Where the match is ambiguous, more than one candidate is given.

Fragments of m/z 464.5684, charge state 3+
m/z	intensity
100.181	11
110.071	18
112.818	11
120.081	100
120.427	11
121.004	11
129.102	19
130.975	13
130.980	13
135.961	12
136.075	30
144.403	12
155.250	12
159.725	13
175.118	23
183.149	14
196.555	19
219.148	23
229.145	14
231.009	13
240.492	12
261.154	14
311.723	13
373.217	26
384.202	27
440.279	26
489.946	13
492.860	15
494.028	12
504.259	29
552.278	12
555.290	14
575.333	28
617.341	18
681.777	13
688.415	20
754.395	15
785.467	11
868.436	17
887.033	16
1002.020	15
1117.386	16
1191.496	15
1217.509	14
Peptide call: VFNYNHLMPTR, probability 0.99
Calculated mass: 1390.6816 Da
Precursor error: +1.3 ppm
Order not fixed by the main ion series: V1-Y4, P9-T10
Fragment matches: y1 = 175.118, y3 = 373.217, y4 = 504.259, y5 = 617.341, y6 = 754.395, y7 = 868.436, a2 = 219.148, imm(H) = 110.071, imm(F) = 120.081, imm(Y) = 136.075

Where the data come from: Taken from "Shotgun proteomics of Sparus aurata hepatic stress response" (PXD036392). The sample derives from Sparus aurata. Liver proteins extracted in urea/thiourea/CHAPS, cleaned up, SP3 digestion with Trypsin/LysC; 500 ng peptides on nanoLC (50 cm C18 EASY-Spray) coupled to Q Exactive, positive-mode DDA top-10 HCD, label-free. Sample details: material: liver; trial: net handling; time: 45 days. The protease used was trypsin. Data acquired on Q Exactive.